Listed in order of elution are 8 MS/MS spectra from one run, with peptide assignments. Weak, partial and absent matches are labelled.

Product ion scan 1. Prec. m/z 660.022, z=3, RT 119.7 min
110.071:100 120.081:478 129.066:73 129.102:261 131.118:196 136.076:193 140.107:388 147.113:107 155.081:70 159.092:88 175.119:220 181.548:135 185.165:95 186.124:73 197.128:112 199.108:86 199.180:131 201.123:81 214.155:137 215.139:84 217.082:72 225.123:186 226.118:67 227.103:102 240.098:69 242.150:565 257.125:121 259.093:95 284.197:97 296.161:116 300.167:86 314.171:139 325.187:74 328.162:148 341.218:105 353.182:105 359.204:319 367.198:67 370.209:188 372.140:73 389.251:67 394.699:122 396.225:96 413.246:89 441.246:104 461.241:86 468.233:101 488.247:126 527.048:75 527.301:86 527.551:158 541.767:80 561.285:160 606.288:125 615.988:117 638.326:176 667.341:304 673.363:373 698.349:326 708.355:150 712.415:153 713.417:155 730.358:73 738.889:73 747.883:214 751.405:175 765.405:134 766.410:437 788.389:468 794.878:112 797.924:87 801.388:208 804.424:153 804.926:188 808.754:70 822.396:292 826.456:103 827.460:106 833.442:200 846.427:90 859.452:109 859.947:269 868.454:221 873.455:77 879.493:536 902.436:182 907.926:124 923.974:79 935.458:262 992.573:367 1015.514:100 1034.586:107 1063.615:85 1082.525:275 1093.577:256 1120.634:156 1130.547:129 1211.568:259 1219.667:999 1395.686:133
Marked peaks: 175.119: y1 +R, 822.396: y7, 747.883: y13++, 804.424: y14++ +L, 257.125: b2 +QQ, 370.209: b3 +L, 240.098: b2-NH3, 353.182: b3-NH3, 804.926: y14++ M+1
Rank 1: QQLLLNKLM(+15.99)GKDESTSR as its M+1 isotope (prob. 40%)
Measured neutral mass: 1977.044 Da (M+1 peak)

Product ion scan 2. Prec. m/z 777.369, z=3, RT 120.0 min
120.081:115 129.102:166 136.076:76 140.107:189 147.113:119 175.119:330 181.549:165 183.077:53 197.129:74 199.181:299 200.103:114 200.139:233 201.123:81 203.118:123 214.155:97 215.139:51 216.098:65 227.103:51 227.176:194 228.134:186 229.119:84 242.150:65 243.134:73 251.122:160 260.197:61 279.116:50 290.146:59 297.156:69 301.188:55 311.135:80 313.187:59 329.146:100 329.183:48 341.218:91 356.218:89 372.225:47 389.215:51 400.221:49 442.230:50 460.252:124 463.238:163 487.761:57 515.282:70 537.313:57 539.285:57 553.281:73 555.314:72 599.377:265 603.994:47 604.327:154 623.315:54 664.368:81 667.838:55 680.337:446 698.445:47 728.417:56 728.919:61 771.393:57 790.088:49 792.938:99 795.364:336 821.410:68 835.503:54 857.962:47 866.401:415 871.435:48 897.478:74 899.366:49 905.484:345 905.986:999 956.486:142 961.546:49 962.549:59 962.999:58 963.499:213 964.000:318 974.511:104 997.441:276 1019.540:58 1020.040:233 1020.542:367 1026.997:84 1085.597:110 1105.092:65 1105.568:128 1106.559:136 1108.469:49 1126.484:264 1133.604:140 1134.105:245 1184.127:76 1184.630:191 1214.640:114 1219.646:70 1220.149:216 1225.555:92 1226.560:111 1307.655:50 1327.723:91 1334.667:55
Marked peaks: 175.119: y1 +R, 290.146: y2 +D, 389.215: y3 +V, 460.252: y4 +A, 623.315: y5 +Y, 680.337: y6 +G, 795.364: y7 +D, 866.401: y8 +A, 997.441: y9 +M, 1126.484: y10 +E, 1225.555: y11 +V, 279.116: b2 +FM, 463.238: b3 +K(+56.03), 974.511: b9, 487.761: b9++, 553.281: b10++ +M, 1108.469: y10-H2O, 251.122: a2, 200.103: internal GAA, 297.156: internal PGAA, 313.187: internal SKP, 120.081: F immonium, 136.076: Y immonium, 1226.560: y11 M+1
Rank 1: FMK(+56.03)SKPGAAMVEMADGYAVDR (prob. 85%) or FMKSK(+56.03)PGAAMVEMADGYAVDR (prob. 5%)
Matched intensity: 28%
Bonds covered: 14 of 20
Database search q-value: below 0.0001
Measured neutral mass: 2329.085 Da
Stretches of unproven order: F1-M2, S4-A9

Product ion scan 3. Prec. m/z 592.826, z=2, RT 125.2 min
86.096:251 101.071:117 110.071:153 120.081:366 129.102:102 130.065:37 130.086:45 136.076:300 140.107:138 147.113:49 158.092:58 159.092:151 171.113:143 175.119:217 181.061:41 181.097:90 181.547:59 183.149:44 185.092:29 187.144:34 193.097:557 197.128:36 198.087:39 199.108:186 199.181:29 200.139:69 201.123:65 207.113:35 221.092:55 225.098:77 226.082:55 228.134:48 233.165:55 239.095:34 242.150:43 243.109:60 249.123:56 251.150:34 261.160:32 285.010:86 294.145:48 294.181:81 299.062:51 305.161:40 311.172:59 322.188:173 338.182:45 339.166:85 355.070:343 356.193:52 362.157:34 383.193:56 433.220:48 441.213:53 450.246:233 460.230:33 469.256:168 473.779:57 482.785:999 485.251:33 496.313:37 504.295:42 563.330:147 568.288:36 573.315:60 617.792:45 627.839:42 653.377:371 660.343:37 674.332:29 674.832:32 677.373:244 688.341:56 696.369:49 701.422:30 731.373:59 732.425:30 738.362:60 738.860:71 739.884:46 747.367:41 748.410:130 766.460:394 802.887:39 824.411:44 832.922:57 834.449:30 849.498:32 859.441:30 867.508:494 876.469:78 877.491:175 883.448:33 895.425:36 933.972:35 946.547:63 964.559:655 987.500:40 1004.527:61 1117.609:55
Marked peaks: 175.119: y1 +R, 322.188: y2 +F, 469.256: y3 +F, 653.377: y4 +K(+56.03), 766.460: y5 +I, 867.508: y6 +T, 964.559: y7 +P, 482.785: y7++, 221.092: b2 +GY, 158.092: y1-NH3, 305.161: y2-NH3, 849.498: y6-H2O, 946.547: y7-H2O, 473.779: y7-H2O++, 193.097: a2, 171.113: internal PT-CO, 181.097: internal PT-H2O, 199.108: internal PT, 496.313: internal PTIK(+56.03), 86.096: L/I immonium, 120.081: F immonium, 136.076: Y immonium
Rank 1: GYPTIK(+56.03)FFR (prob. 90%)
Matched intensity: 53%
Bonds covered: 7 of 8
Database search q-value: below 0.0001
Measured neutral mass: 1183.637 Da
Stretches of unproven order: G1-Y2

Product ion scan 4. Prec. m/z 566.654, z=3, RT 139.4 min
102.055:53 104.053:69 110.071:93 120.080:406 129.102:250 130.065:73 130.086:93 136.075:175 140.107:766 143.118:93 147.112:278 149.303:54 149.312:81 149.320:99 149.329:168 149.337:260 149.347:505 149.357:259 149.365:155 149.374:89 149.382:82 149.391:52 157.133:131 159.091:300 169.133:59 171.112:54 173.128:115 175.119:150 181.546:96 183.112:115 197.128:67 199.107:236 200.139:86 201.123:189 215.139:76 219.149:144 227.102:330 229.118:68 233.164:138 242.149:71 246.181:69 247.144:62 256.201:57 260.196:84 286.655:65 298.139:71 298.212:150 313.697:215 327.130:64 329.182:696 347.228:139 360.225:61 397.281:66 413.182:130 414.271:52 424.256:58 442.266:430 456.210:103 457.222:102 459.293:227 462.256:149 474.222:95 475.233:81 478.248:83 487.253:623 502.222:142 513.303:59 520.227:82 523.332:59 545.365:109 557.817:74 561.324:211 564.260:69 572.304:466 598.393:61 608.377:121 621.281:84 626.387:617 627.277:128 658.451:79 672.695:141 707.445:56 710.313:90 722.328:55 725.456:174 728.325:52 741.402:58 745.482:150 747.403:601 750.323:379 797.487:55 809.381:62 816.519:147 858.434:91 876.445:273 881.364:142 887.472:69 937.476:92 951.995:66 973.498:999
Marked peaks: 147.112: y1 +K, 246.181: y2 +V, 347.228: y3 +T, 462.256: y4 +D, 561.324: y5 +V, 747.403: y6 +W, 876.445: y7 +E, 973.498: y8 +P, 487.253: y8++, 329.182: b3 +SGK(+56.03), 442.266: b4 +L, 626.387: b5 +K(+56.03), 313.697: b5++, 725.456: b6 +V, 129.102: y1-H2O, 130.086: y1-NH3, 858.434: y7-H2O, 478.248: y8-H2O++, 424.256: b4-H2O, 608.377: b5-H2O, 707.445: b6-H2O, 414.271: a4, 598.393: a5, 397.281: internal LK(+56.03)V, 413.182: internal PEW, 627.277: internal PEWVD, 728.325: internal PEWVDT, 102.055: E immonium, 159.091: W immonium
Rank 1: SGK(+56.03)LK(+56.03)VPEWVDTVK (prob. 85%)
Matched intensity: 43%
Bonds covered: 11 of 13
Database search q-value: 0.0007
Measured neutral mass: 1696.940 Da
Stretches of unproven order: S1-K3

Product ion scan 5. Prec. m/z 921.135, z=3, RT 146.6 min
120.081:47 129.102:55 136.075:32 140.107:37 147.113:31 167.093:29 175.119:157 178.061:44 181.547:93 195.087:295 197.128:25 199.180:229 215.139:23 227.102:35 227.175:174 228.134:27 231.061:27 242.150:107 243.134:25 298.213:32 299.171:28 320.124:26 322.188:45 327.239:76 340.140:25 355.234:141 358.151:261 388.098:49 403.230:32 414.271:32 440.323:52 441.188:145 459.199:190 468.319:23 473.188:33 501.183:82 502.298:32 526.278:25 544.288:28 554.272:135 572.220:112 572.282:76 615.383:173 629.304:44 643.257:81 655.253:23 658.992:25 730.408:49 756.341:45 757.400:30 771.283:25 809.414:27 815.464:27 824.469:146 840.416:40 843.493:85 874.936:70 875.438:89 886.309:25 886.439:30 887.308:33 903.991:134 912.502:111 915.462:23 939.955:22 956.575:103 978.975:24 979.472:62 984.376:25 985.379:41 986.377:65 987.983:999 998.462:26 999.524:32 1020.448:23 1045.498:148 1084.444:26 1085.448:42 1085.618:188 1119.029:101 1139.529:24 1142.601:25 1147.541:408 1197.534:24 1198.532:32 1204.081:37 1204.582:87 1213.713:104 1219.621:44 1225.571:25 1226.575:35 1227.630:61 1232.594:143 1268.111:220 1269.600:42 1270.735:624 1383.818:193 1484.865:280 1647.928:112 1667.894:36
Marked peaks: 175.119: y1 +R, 1219.621: y10, 809.414: y13++ +QNR, 874.936: y14++ +M, 987.983: y16++ +PE, 1045.498: y17++ +D, 1119.029: y18++ +F, 1147.541: y19++ +G, 1204.081: y20++ +L, 1232.594: y21++ +G, 1268.111: y22++ +A, 227.175: b2 +IL, 298.213: b3 +A, 355.234: b4 +G, 468.319: b5 +L, 978.975: y16-H2O++, 979.472: y16-NH3++, 199.180: a2, 327.239: a4, 440.323: a5, 915.462: precursor-NH3+++, 228.134: internal GLG, 242.150: internal LAG, 299.171: internal AGLG, 320.124: internal GFD, 756.341: internal PEMQNR, 120.081: F immonium, 875.438: y14++ M+1, 1204.582: y20++ M+1
Rank 1: ILAGLGFDPEMQNRPTQK(+56.03)FSGGWR (prob. 25%)
Measured neutral mass: 2760.383 Da

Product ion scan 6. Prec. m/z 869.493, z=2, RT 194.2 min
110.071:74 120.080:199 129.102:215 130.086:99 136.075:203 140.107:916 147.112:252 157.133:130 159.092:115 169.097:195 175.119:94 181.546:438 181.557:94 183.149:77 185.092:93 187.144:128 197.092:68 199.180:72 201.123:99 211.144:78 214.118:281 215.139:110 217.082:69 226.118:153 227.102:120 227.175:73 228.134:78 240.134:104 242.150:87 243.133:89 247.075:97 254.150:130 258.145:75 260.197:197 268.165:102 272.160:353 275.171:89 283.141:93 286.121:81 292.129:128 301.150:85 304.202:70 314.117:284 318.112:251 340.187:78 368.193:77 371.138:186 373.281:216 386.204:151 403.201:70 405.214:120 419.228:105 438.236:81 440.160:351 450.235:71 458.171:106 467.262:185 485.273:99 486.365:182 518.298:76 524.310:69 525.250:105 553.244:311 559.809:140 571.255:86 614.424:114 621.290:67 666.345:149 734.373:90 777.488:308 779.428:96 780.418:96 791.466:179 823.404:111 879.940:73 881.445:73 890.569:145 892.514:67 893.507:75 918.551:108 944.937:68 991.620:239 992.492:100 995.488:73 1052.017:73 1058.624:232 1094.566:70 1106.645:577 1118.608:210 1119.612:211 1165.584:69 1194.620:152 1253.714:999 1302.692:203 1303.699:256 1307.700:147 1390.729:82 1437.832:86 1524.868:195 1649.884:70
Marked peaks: 147.112: y1 +K, 260.197: y2 +L, 373.281: y3 +L, 486.365: y4 +I, 614.424: y5 +Q, 777.488: y6 +Y, 890.569: y7 +I, 991.620: y8 +T, 1106.645: y9 +D, 1253.714: y10 +F, 1437.832: y11 +K(+56.03), 1524.868: y12 +S, 214.118: b2 +VN, 301.150: b3 +S, 485.273: b4 +K(+56.03), 129.102: y1-H2O, 130.086: y1-NH3, 197.092: b2-NH3, 283.141: b3-H2O, 467.262: b4-H2O, 368.193: internal NSK(+56.03)-H2O, 386.204: internal NSK(+56.03), 405.214: internal IYQ, 419.228: internal SK(+56.03)F, 518.298: internal IYQI, 120.080: F immonium, 136.075: Y immonium
Rank 1: VNSK(+56.03)FDTIYQILLK (prob. 90%)
Matched intensity: 36%
Bonds covered: 12 of 13
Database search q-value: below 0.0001
Measured neutral mass: 1736.971 Da
Stretches of unproven order: V1-N2

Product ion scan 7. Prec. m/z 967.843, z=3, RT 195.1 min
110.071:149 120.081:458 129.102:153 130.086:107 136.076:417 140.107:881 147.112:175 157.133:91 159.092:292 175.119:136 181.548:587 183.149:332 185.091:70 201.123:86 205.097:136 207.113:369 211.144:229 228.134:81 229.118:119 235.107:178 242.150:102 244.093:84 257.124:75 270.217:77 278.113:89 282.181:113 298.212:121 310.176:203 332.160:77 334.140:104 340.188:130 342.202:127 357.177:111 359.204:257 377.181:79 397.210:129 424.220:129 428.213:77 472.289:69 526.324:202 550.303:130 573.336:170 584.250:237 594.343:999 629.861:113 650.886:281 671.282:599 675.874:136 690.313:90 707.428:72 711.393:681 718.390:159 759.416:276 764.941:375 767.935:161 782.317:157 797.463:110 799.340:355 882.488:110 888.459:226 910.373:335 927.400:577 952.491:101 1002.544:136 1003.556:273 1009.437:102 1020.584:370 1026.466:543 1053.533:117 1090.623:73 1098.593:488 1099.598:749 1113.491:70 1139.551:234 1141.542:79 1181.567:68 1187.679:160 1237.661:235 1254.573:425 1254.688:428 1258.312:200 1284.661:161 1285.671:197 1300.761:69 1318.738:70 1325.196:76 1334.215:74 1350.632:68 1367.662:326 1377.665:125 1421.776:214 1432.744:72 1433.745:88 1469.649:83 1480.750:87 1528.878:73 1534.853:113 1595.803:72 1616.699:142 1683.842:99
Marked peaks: 147.112: y1 +K, 310.176: y2 +Y, 424.220: y3 +N, 584.250: y4 +C(+57.02), 671.282: y5 +S, 799.340: y6 +Q, 927.400: y7 +Q, 1026.466: y8 +V, 1139.551: y9 +L, 1254.573: y10 +D, 1367.662: y11 +L, 1480.750: y12 +L, 1334.215: y22++, 235.107: b2 +AY, 332.160: b3 +P, 952.491: b9, 1053.533: b10 +T, 1237.661: b11 +K(+56.03), 1421.776: b12 +K(+56.03), 711.393: b12++, 1534.853: b13 +L, 767.935: b13++, 129.102: y1-H2O, 130.086: y1-NH3, 782.317: y6-NH3, 910.373: y7-NH3, 1009.437: y8-NH3, 1350.632: y11-NH3, 1325.196: y22-H2O++, 759.416: b13-NH3++, 207.113: a2, 282.181: internal PLA, 342.202: internal LLD, 397.210: internal PLAD, 526.324: internal K(+56.03)LLD, 110.071: H immonium, 136.076: Y immonium
Rank 1: AYPLADAHLTK(+56.03)K(+56.03)LLDLVQQSC(+57.02)NYK (prob. 90%)
Matched intensity: 41%
Bonds covered: 17 of 23
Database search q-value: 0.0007
Measured neutral mass: 2900.507 Da
Stretches of unproven order: A1-Y2, L4-L9

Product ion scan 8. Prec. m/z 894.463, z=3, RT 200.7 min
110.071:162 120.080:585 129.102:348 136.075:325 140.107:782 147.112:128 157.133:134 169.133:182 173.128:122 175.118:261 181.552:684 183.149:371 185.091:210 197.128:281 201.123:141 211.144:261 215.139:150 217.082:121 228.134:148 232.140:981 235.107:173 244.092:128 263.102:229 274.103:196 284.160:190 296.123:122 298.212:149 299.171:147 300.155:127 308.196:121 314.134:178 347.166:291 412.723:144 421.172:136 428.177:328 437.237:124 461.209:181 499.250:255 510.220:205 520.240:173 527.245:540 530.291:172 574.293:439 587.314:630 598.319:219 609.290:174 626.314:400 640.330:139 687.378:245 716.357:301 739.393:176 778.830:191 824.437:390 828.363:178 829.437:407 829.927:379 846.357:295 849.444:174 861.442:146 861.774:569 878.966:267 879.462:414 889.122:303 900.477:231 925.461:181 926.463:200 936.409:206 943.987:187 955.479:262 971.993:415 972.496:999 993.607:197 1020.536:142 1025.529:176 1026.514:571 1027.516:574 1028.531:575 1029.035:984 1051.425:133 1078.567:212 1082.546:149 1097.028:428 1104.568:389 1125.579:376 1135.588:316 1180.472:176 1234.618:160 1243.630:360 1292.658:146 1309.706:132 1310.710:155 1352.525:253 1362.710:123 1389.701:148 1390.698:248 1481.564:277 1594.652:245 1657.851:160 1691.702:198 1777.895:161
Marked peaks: 175.118: y1 +R, 232.140: y2 +G, 1025.529: y9, 1309.706: y11 +K(+57.02)V, 1657.851: y15, 829.437: y15++, 878.966: y16++ +V, 971.993: y18++ +GE, 1028.531: y19++ +L, 861.442: y24+++, 197.128: b2 +VP, 284.160: b3 +S, 527.245: b5 +EN, 626.314: b6 +V, 739.393: b7 +L, 925.461: b9 +GE, 1234.618: y23-NH3++, 510.220: b5-NH3, 609.290: b6-NH3, 169.133: a2, 499.250: a5, 598.319: a6, 296.123: internal PSE-H2O, 300.155: internal LGE, 314.134: internal PSE, 428.177: internal PSEN, 640.330: internal PSENVL, 110.071: H immonium, 120.080: F immonium, 879.462: y16++ M+1, 926.463: b9 M+1, 1029.035: y19++ M+1, 1310.710: y11 M+1
Rank 1: VPSENVLGEVGSGFK(+57.02)VAMHILNNGR (prob. 25%) or VPSENVLGEVGSGFKVAM(+57.02)HILNNGR (prob. 10%)
Measured neutral mass: 2680.367 Da

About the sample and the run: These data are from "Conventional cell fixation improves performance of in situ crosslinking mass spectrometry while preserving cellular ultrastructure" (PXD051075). Species in the dataset: Escherichia coli and Homo sapiens. Sample details: strain: A549; material: cells; treatment: no fixation; dose: 1 mM labeling reagent; time: 30 min labeling; medium: Ham's F-12K with 10% FBS. Digestion enzyme: trypsin. Acquired on Orbitrap Eclipse with HCD.